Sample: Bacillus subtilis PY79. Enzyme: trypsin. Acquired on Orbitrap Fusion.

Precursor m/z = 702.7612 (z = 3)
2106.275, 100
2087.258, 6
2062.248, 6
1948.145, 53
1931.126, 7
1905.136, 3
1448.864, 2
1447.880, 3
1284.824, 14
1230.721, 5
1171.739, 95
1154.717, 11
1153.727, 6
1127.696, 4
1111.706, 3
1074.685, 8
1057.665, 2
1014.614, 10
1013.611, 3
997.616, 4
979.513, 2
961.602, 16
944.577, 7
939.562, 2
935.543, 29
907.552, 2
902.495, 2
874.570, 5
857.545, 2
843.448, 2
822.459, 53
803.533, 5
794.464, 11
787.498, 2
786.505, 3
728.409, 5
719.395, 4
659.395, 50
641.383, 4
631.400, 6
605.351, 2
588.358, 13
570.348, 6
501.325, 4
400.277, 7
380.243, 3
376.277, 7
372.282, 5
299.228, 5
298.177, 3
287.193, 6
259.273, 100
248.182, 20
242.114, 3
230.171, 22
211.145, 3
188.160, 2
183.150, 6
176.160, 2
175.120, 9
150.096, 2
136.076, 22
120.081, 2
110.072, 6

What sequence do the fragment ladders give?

The precursor m/z of 702.7612 at charge 3+ translates to a neutral mass of 2105.262 Da.

y series (read from the C-terminus; start 19.018, water plus a proton):
y1 175.120: +156.102 = R
y? 803.533: +628.413 = a gap, left open
y? 874.570: +71.037 = A
y? 961.602: +87.032 = S
y? 1074.685: +113.083 = L/I
y? 1171.739: +97.054 = P
y? 1284.824: +113.085 = L/I
y? 1447.880: +163.056 = Y
From the last y ion to the whole peptide (MH+): 658.39 = a gap, left open

b ladder (N-terminus first), start = proton (1.007):
b1 287.193: +286.186 = G with the terminal +229.16
b2 400.277: +113.084 = L/I
b3 501.325: +101.048 = T
b4 588.358: +87.033 = S
b5 659.395: +71.037 = A
b6 822.459: +163.064 = Y
b7 935.543: +113.084 = L/I

These steps get as far as (tmt)-GLTSAYLPLSA<gap 628.413>R, leaving the gaps open. L is written for L/I.

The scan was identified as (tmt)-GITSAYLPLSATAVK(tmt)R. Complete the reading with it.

Gap 628.413 -> TAVK(tmt) (628.411)
The peptide's calculated mass is 2105.261 Da.

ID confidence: 99%
Explained peaks:
175.120: y1
803.533: y5
874.570: y6
961.602: y7
1074.685: y8
1171.739: y9
1284.824: y10
1447.880: y11
287.193: b1
400.277: b2
501.325: b3
588.358: b4
659.395: b5
822.459: b6
935.543: b7
786.505: y5-17
857.545: y6-17
944.577: y7-17
1057.665: y8-17
1153.727: y9-18
1154.717: y9-17
570.348: b4-18
641.383: b5-18
372.282: a2
631.400: a5
794.464: a6
907.552: a7
2106.275: parent
183.150: int. LP-28
211.145: int. LP
298.177: int. PLS
136.076: imm. Y
230.171: tag ion